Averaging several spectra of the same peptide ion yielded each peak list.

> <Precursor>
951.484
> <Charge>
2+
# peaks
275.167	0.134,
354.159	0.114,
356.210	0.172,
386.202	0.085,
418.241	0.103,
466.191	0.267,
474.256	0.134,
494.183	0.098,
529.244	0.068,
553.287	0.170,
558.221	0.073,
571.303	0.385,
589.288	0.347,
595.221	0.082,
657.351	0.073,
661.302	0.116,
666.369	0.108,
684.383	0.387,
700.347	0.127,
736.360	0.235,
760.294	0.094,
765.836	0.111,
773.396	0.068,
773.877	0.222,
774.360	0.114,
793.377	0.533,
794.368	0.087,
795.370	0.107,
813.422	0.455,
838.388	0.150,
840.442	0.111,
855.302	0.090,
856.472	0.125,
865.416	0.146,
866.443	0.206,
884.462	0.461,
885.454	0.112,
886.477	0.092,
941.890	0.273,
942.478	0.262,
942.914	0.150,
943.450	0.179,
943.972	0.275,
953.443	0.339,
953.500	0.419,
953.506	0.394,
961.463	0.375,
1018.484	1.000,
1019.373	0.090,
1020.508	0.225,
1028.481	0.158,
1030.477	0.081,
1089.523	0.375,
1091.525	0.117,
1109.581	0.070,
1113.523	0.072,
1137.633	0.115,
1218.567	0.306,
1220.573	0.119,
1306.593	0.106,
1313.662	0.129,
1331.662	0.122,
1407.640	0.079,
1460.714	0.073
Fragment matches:
y3	275.167
y6	474.256
y7	589.288
y8	736.360
y9	793.377
y11	961.463
y12	1018.484
y13	1089.523
y14	1218.567
y15	1331.662
y17^2	773.877
y18^2	838.388
b3	356.210
b5	571.303
b6	684.383
b7	813.422
b8	884.462
b11	1109.581
b13	1313.662
b5-H2O	553.287
b6-H2O	666.369
b8-H2O	866.443
b10-H2O	1020.508
a8	856.472
precursor-H2O^2	942.478
y9 M+1	794.368
b8 M+1	885.454
Best candidate: LLESQLEAGPAGFN(deam)GAAAGK
Posterior probability: 0.99
Formula: C83H132N22O29
Share of listed intensity explained: 58%
Backbone bonds with an ion: 12 of 19

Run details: The sample is from Zea mays. Dissociation method: CID.